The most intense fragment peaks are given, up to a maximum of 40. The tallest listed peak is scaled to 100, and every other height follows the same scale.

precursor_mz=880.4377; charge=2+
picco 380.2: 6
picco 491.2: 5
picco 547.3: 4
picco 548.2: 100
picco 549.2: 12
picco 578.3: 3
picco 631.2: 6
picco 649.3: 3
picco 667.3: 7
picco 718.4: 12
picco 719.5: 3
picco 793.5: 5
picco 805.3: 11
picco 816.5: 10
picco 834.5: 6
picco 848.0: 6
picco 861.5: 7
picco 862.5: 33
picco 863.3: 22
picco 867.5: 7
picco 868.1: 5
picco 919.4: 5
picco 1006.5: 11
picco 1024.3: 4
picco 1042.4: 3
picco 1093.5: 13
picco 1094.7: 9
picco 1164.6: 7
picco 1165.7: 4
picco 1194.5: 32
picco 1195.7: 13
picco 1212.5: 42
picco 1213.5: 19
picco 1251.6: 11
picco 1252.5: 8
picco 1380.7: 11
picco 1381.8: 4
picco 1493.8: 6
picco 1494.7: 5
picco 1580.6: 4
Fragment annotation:
- y5, 548.2
- y7, 718.4
- y8, 805.3
- y9, 919.4
- y10, 1006.5
- y11, 1093.5
- y11++, 547.3
- y12, 1164.6
- y13, 1251.6
- y15, 1493.8
- b6, 667.3
- b10, 1042.4
- b12, 1212.5
- b4-H2O, 491.2
- b5-H2O, 578.3
- b6-H2O, 649.3
- b10-H2O, 1024.3
- b12-H2O, 1194.5
- y14 or b14, 1380.7
- y5 isotope, 549.2
- y7 isotope, 719.5
- y12 isotope, 1165.7
- b12 isotope, 1213.5
- y13 isotope, 1252.5
- y15 isotope, 1494.7
Ranked matches:
  EHLESASSNSGIPAAQR(+6)	0.99
Elemental formula: C65[13C]6H116N24O28 | Calculated monoisotopic mass: 1758.8592 Da | Observed mass: 1758.861 Da

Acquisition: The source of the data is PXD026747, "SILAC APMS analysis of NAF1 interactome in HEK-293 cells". The sample was obtained from Homo sapiens. Conditions of this sample: strain: Flp-In T-REx 293; material: cells; time: 3 h induction. Digested with trypsin. Which instrument? LTQ Orbitrap Elite. Low-resolution MS/MS; allow 0.5 m/z on fragment masses.